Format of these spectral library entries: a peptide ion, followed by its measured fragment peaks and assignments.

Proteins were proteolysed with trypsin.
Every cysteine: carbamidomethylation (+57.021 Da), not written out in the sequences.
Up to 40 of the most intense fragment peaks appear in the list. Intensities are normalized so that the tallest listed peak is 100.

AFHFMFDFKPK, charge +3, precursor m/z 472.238
101.0708	2	?
103.0543	4	?
104.0527	2	immonium M
110.0713	25	immonium H
119.0491	5	?
120.0808	100	immonium F
129.1023	35	y1-H2O
130.0866	1	y1-NH3
133.0860	8	?
136.0758	30	?
147.0441	2	?
147.1128	7	y1
175.1188	2	?
177.1022	7	?
191.1177	6	a2
226.1554	8	y2-H2O
227.1383	2	y2-NH3
235.1075	2	internal FD-CO
244.1654	19	y2
251.1214	2	?
257.1389	2	internal FH-CO
263.1015	2	internal FD
267.1487	2	?
276.1717	2	internal FK
283.1750	40	?
285.1353	8	internal FH
289.1618	2	?
338.1612	2	b3-H2O
356.1718	8	b3
372.2611	1	y3
398.1630	2	?
426.2214	2	?
497.2561	2	?
503.2391	6	b4
519.3278	2	y4
634.2672	2	?
634.3610	1	y5
678.2628	1	?
786.2134	6	?
901.2441	4	?
Estimated probability: 99%